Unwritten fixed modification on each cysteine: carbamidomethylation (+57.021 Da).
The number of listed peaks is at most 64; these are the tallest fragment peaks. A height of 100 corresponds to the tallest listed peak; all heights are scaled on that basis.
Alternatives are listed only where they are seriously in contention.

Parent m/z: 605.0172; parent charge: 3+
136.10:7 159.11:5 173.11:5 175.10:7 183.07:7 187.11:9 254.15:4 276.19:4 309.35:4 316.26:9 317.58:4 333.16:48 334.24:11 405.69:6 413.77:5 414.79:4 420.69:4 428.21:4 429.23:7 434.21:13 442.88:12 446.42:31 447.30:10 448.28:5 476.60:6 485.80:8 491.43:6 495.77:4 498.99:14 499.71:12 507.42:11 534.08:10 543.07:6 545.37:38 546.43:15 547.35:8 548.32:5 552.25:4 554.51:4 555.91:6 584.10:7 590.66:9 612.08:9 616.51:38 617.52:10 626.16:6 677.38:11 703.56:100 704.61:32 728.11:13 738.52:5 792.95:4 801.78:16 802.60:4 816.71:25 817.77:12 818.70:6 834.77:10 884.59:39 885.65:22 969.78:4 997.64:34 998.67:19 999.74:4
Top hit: IAHGLYTAGLISAVLGTR
Confidence: 0.99
Molecular formula: C82H137N23O23 | Calculated mass: 1812.0258 Da | Organism: Methylorubrum extorquens | Neutral mass: 1812.030 Da | Residues whose order the peaks leave open: I1-G9
Ions assigned:
703.56,y7
333.16,y3
884.59,b9
616.51,y6
545.37,y5
997.64,b10
704.61,y7 M+1
446.42,y4
816.71,y8
885.65,b9 M+1
998.67,b10 M+1
546.43,y5 M+1
499.71,b10++
442.88,b9++
817.77,y8 M+1
617.52,y6 M+1
447.30,y4 M+1
316.26,y3-NH3
590.66,b12-H2O++
175.10,y1
136.10,imm Y
555.91,b11++
738.52,b7-H2O
276.19,y2

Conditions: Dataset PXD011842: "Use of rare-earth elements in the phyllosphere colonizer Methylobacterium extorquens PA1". Organism(s): Methylorubrum extorquens PA1. The sample: strain: PA1; material: bacterial cells. The proteins had been digested by trypsin. Setup: Orbitrap Fusion, HCD. Fragment masses are of low resolution, good to about 0.5 m/z.